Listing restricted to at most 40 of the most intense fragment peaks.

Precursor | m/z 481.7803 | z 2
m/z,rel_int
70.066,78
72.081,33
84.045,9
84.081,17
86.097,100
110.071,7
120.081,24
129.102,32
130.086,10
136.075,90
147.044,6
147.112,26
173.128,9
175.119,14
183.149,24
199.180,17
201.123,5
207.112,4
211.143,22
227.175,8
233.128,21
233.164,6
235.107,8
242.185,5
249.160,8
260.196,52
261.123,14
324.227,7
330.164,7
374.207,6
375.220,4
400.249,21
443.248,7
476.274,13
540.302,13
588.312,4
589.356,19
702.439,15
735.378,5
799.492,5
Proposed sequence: YPLITDLK
How sure: 0.99
Mods: none
Elemental formula: C46H75N9O13
Monoisotopic mass: 961.5484 Da
Mass error: -2.5 ppm
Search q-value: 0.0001
Observed mass: 961.546 Da
Residues the ladder does not order: none
Interpreted peaks:
  147.112 y(1) +K
  260.196 y(2) +L
  375.220 y(3) +D
  476.274 y(4) +T
  589.356 y(5) +I
  702.439 y(6) +L
  799.492 y(7) +P
  400.249 y(7)++
  261.123 b(2) +YP
  374.207 b(3) +L
  129.102 y(1)-H2O
  130.086 y(1)-NH3
  242.185 y(2)-H2O
  233.128 a(2)
  183.149 int. PL-CO
  199.180 int. LI-CO
  211.143 int. PL
  227.175 int. LI
  324.227 int. PLI
  330.164 int. ITD
  443.248 int. LITD
  540.302 int. PLITD
  70.066 immonium P
  84.081 immonium K-NH3
  86.097 immonium L/I
  136.075 immonium Y

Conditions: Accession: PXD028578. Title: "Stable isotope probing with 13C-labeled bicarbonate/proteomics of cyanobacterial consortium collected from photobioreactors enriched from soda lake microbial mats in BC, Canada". Enzyme: trypsin. Mass spectrometer: Q Exactive. Fragmentation method: HCD.